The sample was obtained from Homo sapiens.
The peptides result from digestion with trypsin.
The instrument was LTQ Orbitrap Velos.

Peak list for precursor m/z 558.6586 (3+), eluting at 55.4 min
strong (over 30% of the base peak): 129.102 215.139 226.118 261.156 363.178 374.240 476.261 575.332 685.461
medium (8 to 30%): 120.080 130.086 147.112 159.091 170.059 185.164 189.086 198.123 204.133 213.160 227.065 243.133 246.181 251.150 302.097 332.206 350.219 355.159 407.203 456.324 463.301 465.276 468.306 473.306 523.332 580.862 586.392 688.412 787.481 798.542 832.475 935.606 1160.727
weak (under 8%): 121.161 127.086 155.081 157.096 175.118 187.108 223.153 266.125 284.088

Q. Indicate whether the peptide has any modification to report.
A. No modification to report.

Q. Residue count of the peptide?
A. The peptide has 16 residues.

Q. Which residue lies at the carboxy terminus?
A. K (lysine).

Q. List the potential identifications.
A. IEDGVPQHLVLVLGGK - 0.99

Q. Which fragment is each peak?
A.
129.102 y1-H2O
130.086 y1-NH3
147.112 y1
157.096 internal GV
185.164 internal LV-CO
187.108 y2-NH3
198.123 internal PQ-CO
204.133 y2
213.160 internal LV
215.139 a2
223.153 internal HL-CO
226.118 internal PQ
243.133 b2
251.150 internal HL
261.156 y3
266.125 internal QH
284.088 internal EDG-H2O
302.097 internal EDG
350.219 internal HLV
363.178 internal PQH
374.240 y4
463.301 internal HLVL
468.306 y9(2+)
473.306 y5
476.261 internal PQHL
575.332 internal PQHLV
580.862 y11(2+)
586.392 y6
685.461 y7
688.412 internal PQHLVL
798.542 y8
935.606 y9
1160.727 y11

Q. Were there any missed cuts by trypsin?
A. No.